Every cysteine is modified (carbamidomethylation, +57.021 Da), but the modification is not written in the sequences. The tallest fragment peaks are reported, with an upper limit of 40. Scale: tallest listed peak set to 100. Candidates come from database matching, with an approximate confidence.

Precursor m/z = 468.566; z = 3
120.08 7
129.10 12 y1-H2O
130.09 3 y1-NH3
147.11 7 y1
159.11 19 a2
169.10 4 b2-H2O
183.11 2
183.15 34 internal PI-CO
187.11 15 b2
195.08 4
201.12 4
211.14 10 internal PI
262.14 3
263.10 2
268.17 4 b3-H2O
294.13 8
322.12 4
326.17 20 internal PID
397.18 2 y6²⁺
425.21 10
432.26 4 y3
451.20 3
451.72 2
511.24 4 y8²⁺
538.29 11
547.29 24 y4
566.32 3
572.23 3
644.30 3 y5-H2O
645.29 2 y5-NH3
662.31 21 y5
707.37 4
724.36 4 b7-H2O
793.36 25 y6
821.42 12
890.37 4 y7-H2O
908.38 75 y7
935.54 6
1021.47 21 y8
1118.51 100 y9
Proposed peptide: VSVPIDMN[Deamidated]DREK [0.99]
Elemental formula: C58H98N16O22S
Calculated mass: 1402.6762 Da
Cleavages seen: 9 of 11
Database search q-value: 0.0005
Source protein: T-complex protein 1 subunit gamma (LOC113503333, A0A7E5WJN2)
Location: 142-153
Organism: Trichoplusia ni
Order not fixed by the main ion series: V1-S2, R10-E11

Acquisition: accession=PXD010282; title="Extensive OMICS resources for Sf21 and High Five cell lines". The study covers Spodoptera frugiperda and Trichoplusia ni. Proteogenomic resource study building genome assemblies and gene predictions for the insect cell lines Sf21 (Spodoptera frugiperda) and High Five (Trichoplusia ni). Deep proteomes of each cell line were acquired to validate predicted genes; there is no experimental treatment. The sample: strain: High Five; material: cells; extract: tryptic peptides, high pH reversed-phase prefractionated; method: MaxQuant Andromeda peak list, HCD FTMS. Digestion enzyme: trypsin. Processing: isotope clusters collapsed and converted to charge 1; other peaks left as measured.